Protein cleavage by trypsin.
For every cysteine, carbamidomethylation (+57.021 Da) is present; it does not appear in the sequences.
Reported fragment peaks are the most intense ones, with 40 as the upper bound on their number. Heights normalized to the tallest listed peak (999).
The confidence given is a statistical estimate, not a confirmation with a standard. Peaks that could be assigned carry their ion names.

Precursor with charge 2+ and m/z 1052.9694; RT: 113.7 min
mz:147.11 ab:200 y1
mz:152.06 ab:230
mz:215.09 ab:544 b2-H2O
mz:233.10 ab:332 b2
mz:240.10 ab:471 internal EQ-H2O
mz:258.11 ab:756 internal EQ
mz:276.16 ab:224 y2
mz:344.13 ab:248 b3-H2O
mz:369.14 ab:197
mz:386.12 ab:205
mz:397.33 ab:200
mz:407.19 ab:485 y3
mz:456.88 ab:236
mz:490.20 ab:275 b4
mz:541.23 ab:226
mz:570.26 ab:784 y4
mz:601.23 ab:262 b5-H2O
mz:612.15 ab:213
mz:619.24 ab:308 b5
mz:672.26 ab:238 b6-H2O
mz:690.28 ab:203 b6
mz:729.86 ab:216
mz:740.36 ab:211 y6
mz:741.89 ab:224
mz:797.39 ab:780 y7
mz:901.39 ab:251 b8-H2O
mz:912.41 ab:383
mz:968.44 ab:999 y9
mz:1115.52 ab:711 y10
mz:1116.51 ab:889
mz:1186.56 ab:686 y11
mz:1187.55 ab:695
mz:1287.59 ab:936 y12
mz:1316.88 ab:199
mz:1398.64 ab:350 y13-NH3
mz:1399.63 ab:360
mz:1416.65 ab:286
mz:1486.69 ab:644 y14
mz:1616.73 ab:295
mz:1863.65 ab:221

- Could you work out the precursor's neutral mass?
  That works out to 2103.924 Da: (m/z − 1.00728) × 2.

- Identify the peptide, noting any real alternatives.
  MTEQEAQTAFGNGGLYMEK (confidence 99%)

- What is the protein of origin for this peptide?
  Biotin carboxylase (TMSFP482_14500, A0A5S9I4R7), residues 182 to 200 (other genes whose proteins hold it: 5).

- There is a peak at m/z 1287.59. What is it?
  Ion: y12. m/z: 1287.59. Corresponds to the last 12 residues (TAFGNGGLYMEK), charge 1+.

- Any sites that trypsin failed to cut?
  None.